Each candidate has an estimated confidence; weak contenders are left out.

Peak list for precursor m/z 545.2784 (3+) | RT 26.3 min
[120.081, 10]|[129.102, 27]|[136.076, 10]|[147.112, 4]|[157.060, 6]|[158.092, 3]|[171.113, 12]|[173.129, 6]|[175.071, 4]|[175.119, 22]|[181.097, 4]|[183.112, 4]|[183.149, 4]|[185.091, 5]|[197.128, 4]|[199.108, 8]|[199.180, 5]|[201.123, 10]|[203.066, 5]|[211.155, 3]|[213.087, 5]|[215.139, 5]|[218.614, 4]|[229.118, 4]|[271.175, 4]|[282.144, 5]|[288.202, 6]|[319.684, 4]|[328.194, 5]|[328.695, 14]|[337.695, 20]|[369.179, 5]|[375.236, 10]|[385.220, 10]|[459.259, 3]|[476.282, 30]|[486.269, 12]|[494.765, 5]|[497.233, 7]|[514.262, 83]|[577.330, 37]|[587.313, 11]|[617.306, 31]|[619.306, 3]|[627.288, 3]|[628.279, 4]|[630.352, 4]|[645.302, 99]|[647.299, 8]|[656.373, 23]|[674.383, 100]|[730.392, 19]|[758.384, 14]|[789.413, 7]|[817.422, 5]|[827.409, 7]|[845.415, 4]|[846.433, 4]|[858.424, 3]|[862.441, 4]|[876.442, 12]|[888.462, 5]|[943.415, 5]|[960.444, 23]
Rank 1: RVEEMISDPTTSIR
P(correct): 0.99
Mods: none
Formula: C67H116N20O25S
Precursor mass error: -0.5 ppm
Backbone bonds with an ion: 11 of 13
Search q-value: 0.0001
Precursor neutral mass: 1632.813 Da
Order taken from the database: R1-E3
Fragment assignments:
175.119 y1 +R
288.202 y2 +I
375.236 y3 +S
476.282 y4 +T
577.330 y5 +T
674.383 y6 +P
337.695 y6 2+
789.413 y7 +D
876.442 y8 +S
385.220 b3 +RVE
514.262 b4 +E
645.302 b5 +M
758.384 b6 +I
845.415 b7 +S
960.444 b8 +D
158.092 y1-NH3
271.175 y2-NH3
459.259 y4-NH3
656.373 y6-H2O
858.424 y8-H2O
120.081 b2-NH3 2+
497.233 b4-NH3
627.288 b5-H2O
628.279 b5-NH3
827.409 b7-H2O
943.415 b8-NH3
486.269 a4
617.306 a5
730.392 a6
817.422 a7
171.113 internal PT-CO
173.129 internal IS-CO
175.071 internal SD-CO
181.097 internal PT-H2O
183.112 internal IS-H2O
185.091 internal DP-CO
199.108 internal PT
201.123 internal IS
203.066 internal SD
213.087 internal DP
229.118 internal VE

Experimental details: The sample: organism: Alternaria alternata; material: resting conidia. The peptides result from digestion with trypsin. Source instrument: Q Exactive.